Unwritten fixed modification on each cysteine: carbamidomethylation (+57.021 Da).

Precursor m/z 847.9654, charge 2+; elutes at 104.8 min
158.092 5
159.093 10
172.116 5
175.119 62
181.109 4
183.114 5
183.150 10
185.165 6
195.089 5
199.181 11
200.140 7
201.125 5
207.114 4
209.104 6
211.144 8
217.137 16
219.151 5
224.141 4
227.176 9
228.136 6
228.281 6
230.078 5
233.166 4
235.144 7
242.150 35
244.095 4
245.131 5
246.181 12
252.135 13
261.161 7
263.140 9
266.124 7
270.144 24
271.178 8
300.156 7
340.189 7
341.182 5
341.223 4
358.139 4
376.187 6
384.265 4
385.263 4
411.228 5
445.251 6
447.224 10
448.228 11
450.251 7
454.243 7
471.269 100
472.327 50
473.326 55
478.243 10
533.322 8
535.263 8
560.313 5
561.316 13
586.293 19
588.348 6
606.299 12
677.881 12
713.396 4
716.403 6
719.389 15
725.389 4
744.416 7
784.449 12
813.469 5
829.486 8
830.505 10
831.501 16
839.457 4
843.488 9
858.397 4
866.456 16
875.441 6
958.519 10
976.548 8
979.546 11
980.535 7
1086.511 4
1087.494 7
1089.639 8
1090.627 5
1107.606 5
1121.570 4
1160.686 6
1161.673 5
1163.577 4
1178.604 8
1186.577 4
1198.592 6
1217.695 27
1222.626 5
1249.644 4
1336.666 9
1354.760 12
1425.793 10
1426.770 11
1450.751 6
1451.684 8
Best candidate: [+42.0106]-NIAHGALFLQDNLVK
Reliability: likely
Neutral mass: 1693.916 Da
Annotation: 242.15 = a2 | 246.18 = y2 | 252.14 = b2-H2O | 266.12 = int. AHG | 270.14 = b2 | 341.18 = b3 | 358.14 = int. QDN | 450.25 = a4 | 478.24 = b4 | 535.26 = b5 | 588.35 = y5 | 606.30 = b6 | 677.88 = y12(2+) | 713.40 = y13(2+) | 716.40 = y6 | 719.39 = b7 | 725.39 = b13(2+) | 829.49 = y7 | 839.46 = precursor-NH3(2+) | 866.46 = b8 | 958.52 = y8-H2O | 976.55 = y8 | 979.55 = b9 | 1089.64 = y9 | 1107.61 = b10 | 1160.69 = y10 | 1217.70 = y11 | 1222.63 = b11 | 1336.67 = b12 | 1354.76 = y12 | 1425.79 = y13

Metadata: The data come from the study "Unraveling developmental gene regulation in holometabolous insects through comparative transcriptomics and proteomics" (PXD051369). The sample under study is from Bombyx mori. Conditions of this sample: material: whole animal; time: egg, freshly laid (white); stage: egg. Proteins were proteolysed with trypsin. Fragment spectra were generated by HCD and measured on Orbitrap Exploris 480.